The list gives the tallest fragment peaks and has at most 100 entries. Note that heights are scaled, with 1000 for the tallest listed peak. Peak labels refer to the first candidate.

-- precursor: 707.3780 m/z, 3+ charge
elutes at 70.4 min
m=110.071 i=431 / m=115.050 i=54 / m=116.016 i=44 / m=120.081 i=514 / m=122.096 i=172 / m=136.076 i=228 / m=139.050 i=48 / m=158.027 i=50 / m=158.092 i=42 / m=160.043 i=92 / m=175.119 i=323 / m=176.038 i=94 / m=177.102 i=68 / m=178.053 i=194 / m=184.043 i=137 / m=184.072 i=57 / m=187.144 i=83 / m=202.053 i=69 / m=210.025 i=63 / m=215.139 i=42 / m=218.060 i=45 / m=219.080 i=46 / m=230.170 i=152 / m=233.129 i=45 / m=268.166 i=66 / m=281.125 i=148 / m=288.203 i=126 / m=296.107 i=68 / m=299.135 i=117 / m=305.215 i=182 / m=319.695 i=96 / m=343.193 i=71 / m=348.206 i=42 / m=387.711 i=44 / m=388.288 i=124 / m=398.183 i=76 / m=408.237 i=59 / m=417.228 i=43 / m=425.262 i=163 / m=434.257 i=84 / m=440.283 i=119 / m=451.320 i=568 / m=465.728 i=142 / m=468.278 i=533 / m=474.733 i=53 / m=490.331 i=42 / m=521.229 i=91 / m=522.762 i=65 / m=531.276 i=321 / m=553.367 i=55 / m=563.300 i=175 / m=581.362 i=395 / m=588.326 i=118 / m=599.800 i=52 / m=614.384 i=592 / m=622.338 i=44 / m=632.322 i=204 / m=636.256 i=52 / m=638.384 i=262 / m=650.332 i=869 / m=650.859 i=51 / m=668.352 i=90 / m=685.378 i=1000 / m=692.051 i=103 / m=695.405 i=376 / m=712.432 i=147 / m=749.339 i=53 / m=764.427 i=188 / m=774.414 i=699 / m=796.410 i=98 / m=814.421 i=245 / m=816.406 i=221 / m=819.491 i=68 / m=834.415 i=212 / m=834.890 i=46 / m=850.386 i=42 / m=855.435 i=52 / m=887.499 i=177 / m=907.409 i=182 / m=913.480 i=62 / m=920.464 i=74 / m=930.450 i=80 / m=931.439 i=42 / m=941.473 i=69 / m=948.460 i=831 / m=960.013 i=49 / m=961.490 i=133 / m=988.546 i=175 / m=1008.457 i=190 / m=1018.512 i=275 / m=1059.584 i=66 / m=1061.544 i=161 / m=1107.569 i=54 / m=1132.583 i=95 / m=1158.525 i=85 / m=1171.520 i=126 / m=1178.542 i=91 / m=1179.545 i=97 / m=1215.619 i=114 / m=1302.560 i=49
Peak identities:
ion	m/z
y1	451.320
y2	614.384
y3	774.414
y3²⁺	387.711
y4	887.499
y5	988.546
y6	1059.584
b1	434.257
b2	563.300
b3	650.332
b5	834.415
b6	948.460
b7	1061.544
b8	1132.583
b3-H2O	632.322
b5-H2O	816.406
b6-H2O	930.450
b6-NH3	931.439
b9-H2O	1215.619
a3	622.338
a6	920.464
int(PSN-H2O)	281.125
int(PSN)	299.135
immonium Y	136.076
tag ion	305.215
Suggested sequence: (+304.21)-EESPSNLATLC(+57.02)YK(+304.21)
Confidence in the match: 0.99
Next best: none close
PTMs: a TMTpro tag on the N-terminus, carbamidomethylation on C11 and a TMTpro tag on K13; Chemical formula: C80[13C]14H152N18[15N]4O30S; Calculated mass: 2119.1117 Da; Precursor error: +0.2 ppm; Explained intensity: 38%; Bonds covered: 11 of 12; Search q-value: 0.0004; Observed mass: 2119.112 Da

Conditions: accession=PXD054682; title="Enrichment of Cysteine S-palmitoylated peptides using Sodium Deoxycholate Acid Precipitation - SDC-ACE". Species listed for the study: Acyrthosiphon pisum and Mus musculus. Sample details: material: tissue membrane protein fraction (pooled TMT mix of six tissues); tmt channels: kidney, heart, brain, liver, brown adipose tissue, white adipose tissue (2 replicates each), tissue mixture; extract: SDC-ACE enriched de-palmitoylated peptides; method: TMTpro labelling, high pH RP fractionation, Orbitrap Exploris 480, HCD; fraction: high pH fraction 04. The proteins had been digested by trypsin. Dissociation method: HCD.